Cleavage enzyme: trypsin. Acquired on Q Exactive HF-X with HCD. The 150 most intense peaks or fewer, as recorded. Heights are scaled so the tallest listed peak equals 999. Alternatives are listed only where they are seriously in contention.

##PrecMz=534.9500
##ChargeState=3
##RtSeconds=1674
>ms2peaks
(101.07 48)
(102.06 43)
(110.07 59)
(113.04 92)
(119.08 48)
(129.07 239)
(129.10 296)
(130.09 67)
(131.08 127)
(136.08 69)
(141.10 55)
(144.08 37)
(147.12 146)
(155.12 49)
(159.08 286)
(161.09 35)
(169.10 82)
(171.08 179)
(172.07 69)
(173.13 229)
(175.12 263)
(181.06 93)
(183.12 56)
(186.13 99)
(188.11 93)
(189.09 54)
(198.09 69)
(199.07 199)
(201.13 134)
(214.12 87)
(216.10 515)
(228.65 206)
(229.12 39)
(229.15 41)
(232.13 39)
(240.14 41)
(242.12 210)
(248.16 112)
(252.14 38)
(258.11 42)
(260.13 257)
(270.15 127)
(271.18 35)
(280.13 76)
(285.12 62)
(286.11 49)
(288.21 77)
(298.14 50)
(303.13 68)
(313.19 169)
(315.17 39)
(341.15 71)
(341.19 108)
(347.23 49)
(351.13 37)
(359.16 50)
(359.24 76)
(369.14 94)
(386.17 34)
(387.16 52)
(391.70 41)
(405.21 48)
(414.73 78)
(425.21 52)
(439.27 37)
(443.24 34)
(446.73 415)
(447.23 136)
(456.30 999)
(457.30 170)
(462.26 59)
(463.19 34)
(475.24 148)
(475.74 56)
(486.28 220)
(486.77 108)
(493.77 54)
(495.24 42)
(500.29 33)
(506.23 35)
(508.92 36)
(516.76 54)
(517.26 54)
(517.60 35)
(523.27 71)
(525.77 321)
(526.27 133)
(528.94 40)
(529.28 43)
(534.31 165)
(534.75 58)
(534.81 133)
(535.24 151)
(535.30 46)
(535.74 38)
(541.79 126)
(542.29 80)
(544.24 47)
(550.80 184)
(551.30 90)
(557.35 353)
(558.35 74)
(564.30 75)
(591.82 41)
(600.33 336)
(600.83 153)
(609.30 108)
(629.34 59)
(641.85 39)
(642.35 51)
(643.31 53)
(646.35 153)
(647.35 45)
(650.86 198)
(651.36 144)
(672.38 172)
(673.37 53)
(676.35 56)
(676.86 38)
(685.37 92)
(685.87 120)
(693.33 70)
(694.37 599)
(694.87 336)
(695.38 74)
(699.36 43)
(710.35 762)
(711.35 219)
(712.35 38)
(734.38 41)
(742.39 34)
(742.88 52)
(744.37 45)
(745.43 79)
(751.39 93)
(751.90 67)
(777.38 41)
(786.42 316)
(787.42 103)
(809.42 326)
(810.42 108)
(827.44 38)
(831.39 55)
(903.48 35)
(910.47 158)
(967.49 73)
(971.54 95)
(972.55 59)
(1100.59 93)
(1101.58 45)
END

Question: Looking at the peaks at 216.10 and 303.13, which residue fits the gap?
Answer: Taking the difference yields 87.03, in agreement with serine (S), residue mass 87.03.

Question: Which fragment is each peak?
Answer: 102.06 is E immonium | 141.10 is int. PA-CO | 161.09 is int. ST-CO | 169.10 is int. PA | 171.08 is int. ST-H2O | 173.13 is int. TV-CO | 175.12 is y1+ | 183.12 is int. TV-H2O | 188.11 is a2+ | 189.09 is int. ST | 198.09 is b2-H2O+ | 199.07 is b2-NH3+ | 201.13 is int. TV | 216.10 is b2+ | 228.65 is y4++ | 229.12 is int. VE | 229.15 is y4++ isotope | 252.14 is int. TPA-H2O | 270.15 is int. TPA | 271.18 is y2-NH3+ | 285.12 is b3-H2O+ | 286.11 is b3-NH3+ | 288.21 is y2+ | 303.13 is b3+ | 315.17 is int. EK(+57.02) | 359.24 is y3+ | 386.17 is b4-H2O+ | 387.16 is b4-NH3+ | 439.27 is y4-NH3+ | 456.30 is y4+ | 457.30 is y4+ isotope | 486.28 is y8++ | 486.77 is y8++ isotope | 528.94 is parent-H2O+++ | 529.28 is parent-NH3+++ | 541.79 is y9-H2O++ | 542.29 is y9-H2O++ isotope | 544.24 is int. EK(+57.02)ND | 550.80 is y9++ | 551.30 is y9++ isotope | 557.35 is y5+ | 558.35 is y5+ isotope | 591.82 is y10-NH3++ | 600.33 is y10++ | 600.83 is y10++ isotope | 641.85 is y11-H2O++ | 642.35 is y11-NH3++ | 650.86 is y11++ | 651.36 is y11++ isotope | 672.38 is y6+ | 685.37 is y12-H2O++ | 685.87 is y12-NH3++ | 694.37 is y12++ | 694.87 is y12++ isotope | 695.38 is y12++ 2nd isotope | 742.39 is y13-H2O++ | 742.88 is y13-NH3++ | 751.39 is y13++ | 751.90 is y13++ isotope | 786.42 is y7+ | 787.42 is y7+ isotope | 971.54 is y8+ | 972.55 is y8+ isotope | 1100.59 is y9+

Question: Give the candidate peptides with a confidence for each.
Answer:
  TNSTVEK(+57.02)NDTPAIR	90%

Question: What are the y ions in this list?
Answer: y1, y2, y3, y4, y5, y6, y7, y8, y9, y10, y11, y12 and y13.

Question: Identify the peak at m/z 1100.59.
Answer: For m/z 1100.59, the assignment is y9+: the last 9 residues (EKNDTPAIR), charge 1+.

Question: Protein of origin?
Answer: Large ribosomal subunit protein uL30 (rpmD, A0A1D2L5G8, Brochothrix thermosphacta), residues 32 to 45.

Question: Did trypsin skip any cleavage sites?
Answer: There are none.